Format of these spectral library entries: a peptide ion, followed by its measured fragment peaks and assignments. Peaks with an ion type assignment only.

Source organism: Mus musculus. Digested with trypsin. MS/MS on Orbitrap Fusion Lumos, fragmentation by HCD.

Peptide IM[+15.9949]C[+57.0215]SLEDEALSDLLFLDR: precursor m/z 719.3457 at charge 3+
1091.610 : 273 (y9) | 1065.425 : 215 (b9) |
1047.397 : 63 (b9-H2O) | 994.380 : 79 (b8) |
978.522 : 999 (y8) | 976.366 : 58 (b8-H2O) |
960.525 : 62 (y8-H2O) | 891.492 : 369 (y7) |
865.333 : 244 (b7) | 776.458 : 413 (y6) |
750.317 : 234 (b6) | 663.379 : 632 (y5) |
621.273 : 68 (b5) | 550.297 : 983 (y4) |
508.189 : 86 (b4) | 490.181 : 75 (b4-H2O) |
421.159 : 50 (b3) | 403.229 : 226 (y3) |
316.149 : 218 (internal LSD) | 298.138 : 75 (internal LSD-H2O) |
290.147 : 206 (y2) | 261.160 : 57 (internal LF) |
261.126 : 75 (b2) | 245.077 : 401 (internal ED) |
227.066 : 56 (internal ED-H2O) | 201.123 : 82 (internal SL) |
185.128 : 69 (internal AL) | 175.119 : 716 (y1) |
173.127 : 55 (internal SL-CO) | 158.092 : 62 (y1-NH3) |
157.133 : 60 (internal AL-CO) | 120.081 : 286 (imm(F)) |
102.055 : 355 (imm(E))
ID confidence: 99%

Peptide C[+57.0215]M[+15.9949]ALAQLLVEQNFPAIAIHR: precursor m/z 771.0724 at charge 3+
1394.741 : 79 (y12) | 1295.686 : 188 (y11) |
1279.675 : 31 (y11-NH3 isotope) | 1278.666 : 29 (y11-NH3) |
1166.647 : 126 (y10) | 1038.585 : 262 (y9) |
1016.524 : 63 (b9) | 924.540 : 201 (y8) |
917.453 : 126 (b8) | 810.958 : 26 (y14++) |
804.374 : 303 (b7) | 777.473 : 999 (y7) |
691.289 : 213 (b6) | 680.418 : 78 (y6) |
609.380 : 78 (y5) | 563.230 : 66 (b5) |
496.300 : 164 (y4) | 492.192 : 111 (b4) |
464.198 : 59 (a4) | 425.261 : 91 (y3) |
389.238 : 142 (y7++) | 379.111 : 214 (b3) |
357.178 : 33 (internal VEQ) | 342.203 : 24 (internal LVE) |
315.111 : 34 (b3-CH4SO) | 312.177 : 142 (y2) |
308.072 : 137 (b2) | 282.182 : 25 (internal PAI) |
258.109 : 65 (internal EQ) | 243.109 : 36 (internal QN) |
240.098 : 79 (internal EQ-H2O) | 229.118 : 77 (internal VE) |
227.176 : 31 (internal LL) | 201.123 : 30 (internal VE-CO) |
175.119 : 157 (y1) | 169.097 : 82 (internal PA) |
141.102 : 65 (internal PA-CO) | 133.043 : 62 (a1) |
120.081 : 253 (imm(F)) | 110.072 : 75 (imm(H)) |
102.055 : 53 (imm(E)) | 101.071 : 89 (imm(Q))
ID confidence: 99%

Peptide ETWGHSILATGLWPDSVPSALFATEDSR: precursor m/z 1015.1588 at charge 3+
1591.774 : 184 (y15) | 1452.727 : 147 (b13) |
1434.739 : 30 (b13-H2O) | 1379.662 : 33 (y13) |
1266.647 : 305 (b12) | 1248.620 : 30 (b12-H2O) |
1193.581 : 999 (y11) | 1153.567 : 117 (b11) |
1135.549 : 86 (b11-H2O) | 1096.523 : 92 (b10) |
1009.491 : 76 (y9) | 995.492 : 93 (b9) |
938.460 : 75 (y8) | 924.446 : 75 (b8) |
867.404 : 24 (b16-H2O++) | 825.374 : 155 (y7) |
811.373 : 98 (b7) | 796.372 : 40 (y15++) |
793.365 : 38 (b7-H2O) | 726.863 : 69 (b13++) |
678.303 : 88 (y6) | 607.261 : 63 (y5) |
597.291 : 84 (y11++) | 568.274 : 75 (b11-H2O++) |
399.184 : 81 (internal PDSV) | 371.191 : 109 (internal SVPS) |
369.212 : 23 (internal PSAL) | 300.118 : 226 (internal PDS) |
282.108 : 297 (internal PDS-H2O) | 262.151 : 176 (y2) |
256.129 : 70 (internal PSA) | 213.086 : 118 (b2-H2O) |
187.108 : 115 (internal SV) | 185.092 : 81 (internal PS) |
159.091 : 641 (imm(W)) | 120.081 : 41 (imm(F)) |
110.072 : 76 (imm(H))
ID confidence: 99%

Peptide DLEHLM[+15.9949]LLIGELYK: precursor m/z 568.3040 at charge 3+
981.503 : 116 (b8) | 868.416 : 670 (b7) |
755.336 : 573 (b6) | 722.406 : 537 (y6) |
609.324 : 999 (y5) | 608.297 : 161 (b5) |
495.222 : 123 (b4) | 423.255 : 106 (y3) |
413.239 : 105 (internal LIGE) | 378.172 : 133 (b6++) |
369.170 : 91 (b6-H2O++) | 310.176 : 297 (y2) |
300.156 : 319 (internal IGE) | 201.123 : 449 (a2) |
187.072 : 96 (internal GE) | 147.112 : 129 (y1) |
136.076 : 364 (imm(Y)) | 130.086 : 101 (y1-NH3) |
129.102 : 300 (y1-H2O) | 110.072 : 104 (imm(H))
ID confidence: 99%

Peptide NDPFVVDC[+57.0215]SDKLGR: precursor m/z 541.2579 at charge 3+
1148.572 : 245 (y10) | 1049.502 : 586 (y9) |
950.434 : 709 (y8) | 835.408 : 416 (y7) |
696.851 : 507 (y12++) | 675.380 : 230 (y6) |
648.327 : 573 (y11++) | 574.789 : 999 (y10++) |
525.256 : 924 (y9++) | 475.720 : 516 (y8++) |
473.318 : 228 (y4) | 464.902 : 744 (y12+++) |
418.206 : 397 (y7++) | 345.224 : 165 (y3) |
344.196 : 436 (internal PFV) | 232.141 : 263 (y2) |
230.077 : 473 (b2) | 202.082 : 624 (a2) |
175.119 : 316 (y1) | 158.092 : 152 (y1-NH3) |
133.043 : 416 (imm(C(cam))) | 120.081 : 941 (imm(F))
ID confidence: 99%

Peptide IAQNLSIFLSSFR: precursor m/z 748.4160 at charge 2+
1311.717 : 100 (y11) | 1183.633 : 447 (y10) |
1069.601 : 360 (y9) | 956.518 : 999 (y8) |
869.482 : 407 (y7) | 756.403 : 419 (y6) |
647.348 : 127 (y11-H2O++) | 609.333 : 136 (y5) |
496.249 : 176 (y4) | 314.145 : 122 (internal AQN) |
313.186 : 97 (b3) | 243.109 : 99 (internal QN) |
228.134 : 145 (internal NL) | 201.123 : 161 (internal LS) |
185.129 : 309 (b2) | 183.114 : 79 (internal LS-H2O) |
175.119 : 371 (y1) | 157.133 : 149 (a2) |
120.081 : 496 (imm(F)) | 101.071 : 428 (imm(Q))
ID confidence: 99%